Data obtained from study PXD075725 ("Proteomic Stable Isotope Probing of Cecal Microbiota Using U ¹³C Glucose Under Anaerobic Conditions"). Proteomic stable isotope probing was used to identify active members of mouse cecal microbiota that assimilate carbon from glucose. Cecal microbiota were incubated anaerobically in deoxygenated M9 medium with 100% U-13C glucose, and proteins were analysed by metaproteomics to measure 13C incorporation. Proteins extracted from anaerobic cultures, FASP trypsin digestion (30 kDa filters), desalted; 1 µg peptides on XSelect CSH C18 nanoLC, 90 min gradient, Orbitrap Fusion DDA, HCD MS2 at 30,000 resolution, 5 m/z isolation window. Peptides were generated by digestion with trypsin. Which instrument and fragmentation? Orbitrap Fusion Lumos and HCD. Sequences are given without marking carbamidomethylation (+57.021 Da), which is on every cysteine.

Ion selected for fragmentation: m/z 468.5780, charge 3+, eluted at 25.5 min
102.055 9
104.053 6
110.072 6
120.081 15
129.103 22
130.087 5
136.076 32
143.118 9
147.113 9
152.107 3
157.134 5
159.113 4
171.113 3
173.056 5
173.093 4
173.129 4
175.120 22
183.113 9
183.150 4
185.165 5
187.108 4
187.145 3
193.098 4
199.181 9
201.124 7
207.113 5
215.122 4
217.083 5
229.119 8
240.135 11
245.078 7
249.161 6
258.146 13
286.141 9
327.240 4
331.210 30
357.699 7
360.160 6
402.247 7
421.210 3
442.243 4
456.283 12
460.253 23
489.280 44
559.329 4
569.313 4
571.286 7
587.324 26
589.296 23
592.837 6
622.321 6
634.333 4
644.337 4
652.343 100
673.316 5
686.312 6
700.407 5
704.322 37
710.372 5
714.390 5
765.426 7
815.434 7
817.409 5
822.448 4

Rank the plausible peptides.
KVVEMLDEEGVR (confidence 99%)

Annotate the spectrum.
E immonium 102.055
M immonium 104.053
y1 175.120
int. EGV 286.141
b3 327.240
y3 331.210
int. VEM 360.160
y4-H2O 442.243
b4 456.283
y4 460.253
a5 559.329
b5-H2O 569.313
y5-H2O 571.286
b5 587.324
y5 589.296
y6-H2O 686.312
b6 700.407
y6 704.322
b7 815.434
y7 817.409

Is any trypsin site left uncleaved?
Cleavage was missed after K1, for a total of 1.

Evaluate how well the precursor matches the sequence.
The m/z should be 468.5781 in theory, so the error is -0.3 ppm.

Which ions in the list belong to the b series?
b3, b4, b5, b6 and b7.